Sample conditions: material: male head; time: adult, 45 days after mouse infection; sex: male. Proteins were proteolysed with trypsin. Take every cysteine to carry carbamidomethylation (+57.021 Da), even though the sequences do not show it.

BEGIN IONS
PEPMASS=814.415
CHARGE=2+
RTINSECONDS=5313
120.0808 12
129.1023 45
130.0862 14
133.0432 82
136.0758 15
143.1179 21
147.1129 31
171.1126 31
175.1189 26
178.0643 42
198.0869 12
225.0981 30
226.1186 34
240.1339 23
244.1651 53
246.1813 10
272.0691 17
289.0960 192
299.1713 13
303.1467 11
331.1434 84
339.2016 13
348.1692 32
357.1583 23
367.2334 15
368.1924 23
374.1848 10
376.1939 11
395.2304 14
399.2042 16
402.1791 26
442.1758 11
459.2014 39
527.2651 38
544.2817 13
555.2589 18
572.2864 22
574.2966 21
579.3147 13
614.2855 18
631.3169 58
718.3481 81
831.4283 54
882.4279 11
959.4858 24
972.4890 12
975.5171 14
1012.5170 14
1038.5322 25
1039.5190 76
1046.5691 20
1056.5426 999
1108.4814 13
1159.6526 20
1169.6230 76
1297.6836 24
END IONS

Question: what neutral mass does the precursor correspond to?
Take the m/z, subtract 1.00728, multiply what remains by 2, and you get 1626.815 Da.

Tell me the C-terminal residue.
Residue: arginine (R).

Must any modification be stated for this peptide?
No, none to report.

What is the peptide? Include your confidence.
  GLCQIPQLSGPTSNR: firm, 99%

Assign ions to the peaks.
* 1056.5426 = y10
* 289.0960 = CQ internal
* 331.1434 = b3
* 133.0432 = immonium C(cam)
* 718.3481 = y7
* 1169.6230 = y11
* 1039.5190 = y10-NH3
* 631.3169 = y6
* 831.4283 = y8
* 459.2014 = b4
* 226.1186 = PQ internal
* 171.1126 = b2
* 402.1791 = LCQ internal
* 175.1189 = y1
* 1038.5322 = y10-H2O
* 1297.6836 = y12
* 959.4858 = y9
* 572.2864 = b5
* 574.2966 = y5
* 143.1179 = a2
* 614.2855 = y6-NH3
* 555.2589 = b5-NH3
* 339.2016 = QIP internal
* 376.1939 = y3
* 442.1758 = b4-NH3
* 303.1467 = a3

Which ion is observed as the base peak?
At m/z 1056.5426: y10, corresponding to the last 10 residues (PQLSGPTSNR), charge 1+.

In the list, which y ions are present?
y1, y3, y5, y6, y7, y8, y9, y10, y11 and y12.